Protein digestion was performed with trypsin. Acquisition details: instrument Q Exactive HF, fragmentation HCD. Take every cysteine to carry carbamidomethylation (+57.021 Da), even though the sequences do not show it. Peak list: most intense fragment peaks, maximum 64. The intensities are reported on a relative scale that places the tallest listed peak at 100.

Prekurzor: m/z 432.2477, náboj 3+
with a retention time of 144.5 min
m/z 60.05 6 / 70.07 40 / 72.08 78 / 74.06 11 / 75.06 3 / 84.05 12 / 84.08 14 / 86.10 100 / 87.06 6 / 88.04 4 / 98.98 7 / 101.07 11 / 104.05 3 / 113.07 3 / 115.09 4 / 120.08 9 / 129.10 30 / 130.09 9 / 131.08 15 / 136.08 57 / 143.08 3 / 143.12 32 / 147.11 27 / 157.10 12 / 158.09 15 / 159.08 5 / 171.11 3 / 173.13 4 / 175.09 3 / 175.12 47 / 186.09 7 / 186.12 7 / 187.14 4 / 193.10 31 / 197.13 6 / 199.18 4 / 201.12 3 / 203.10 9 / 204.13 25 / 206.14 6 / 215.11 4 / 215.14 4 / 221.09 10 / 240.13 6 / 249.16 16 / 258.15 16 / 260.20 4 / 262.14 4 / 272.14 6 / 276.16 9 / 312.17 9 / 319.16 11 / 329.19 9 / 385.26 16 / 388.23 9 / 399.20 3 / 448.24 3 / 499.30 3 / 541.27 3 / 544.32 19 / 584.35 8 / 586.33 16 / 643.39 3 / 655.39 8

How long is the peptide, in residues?
13 residues long.

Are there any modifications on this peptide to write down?
No, there is none to report.

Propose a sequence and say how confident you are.
NANVAAVAAQPLR (0.95)

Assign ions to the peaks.
70.07 P immonium | 72.08 V immonium | 84.05 Q-NH3 immonium | 86.10 L/I immonium | 87.06 a1 | 101.07 Q immonium | 158.09 a2 | 175.12 y1 | 186.09 b2 | 272.14 a3 | 385.26 y3 | 399.20 b4 | 541.27 b6 | 584.35 y5 | 655.39 y6